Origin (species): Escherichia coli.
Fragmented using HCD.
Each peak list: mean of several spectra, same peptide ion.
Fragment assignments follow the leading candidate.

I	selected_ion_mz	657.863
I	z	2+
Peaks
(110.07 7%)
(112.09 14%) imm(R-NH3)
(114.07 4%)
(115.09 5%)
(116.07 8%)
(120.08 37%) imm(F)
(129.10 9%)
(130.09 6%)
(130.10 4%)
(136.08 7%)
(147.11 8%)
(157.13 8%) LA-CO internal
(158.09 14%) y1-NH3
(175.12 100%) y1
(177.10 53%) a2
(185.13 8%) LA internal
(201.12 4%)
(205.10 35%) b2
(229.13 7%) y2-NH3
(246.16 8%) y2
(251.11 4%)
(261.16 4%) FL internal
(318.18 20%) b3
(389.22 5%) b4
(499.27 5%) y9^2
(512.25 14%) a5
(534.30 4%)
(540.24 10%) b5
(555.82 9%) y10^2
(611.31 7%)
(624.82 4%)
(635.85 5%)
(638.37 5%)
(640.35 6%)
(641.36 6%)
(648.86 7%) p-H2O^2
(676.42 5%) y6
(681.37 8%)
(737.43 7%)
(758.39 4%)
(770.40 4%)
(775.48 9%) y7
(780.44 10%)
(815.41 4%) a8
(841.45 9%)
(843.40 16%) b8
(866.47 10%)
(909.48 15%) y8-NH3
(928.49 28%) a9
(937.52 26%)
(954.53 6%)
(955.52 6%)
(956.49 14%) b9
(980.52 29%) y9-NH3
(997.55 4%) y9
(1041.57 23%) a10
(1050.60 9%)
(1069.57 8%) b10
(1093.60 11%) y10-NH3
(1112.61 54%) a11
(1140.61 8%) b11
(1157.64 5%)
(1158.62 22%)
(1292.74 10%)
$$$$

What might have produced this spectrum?
GFLAEVFGILAR with a sodium ion in place of a proton (+21.982 Da); the site is not settled
Chance of being right: 99%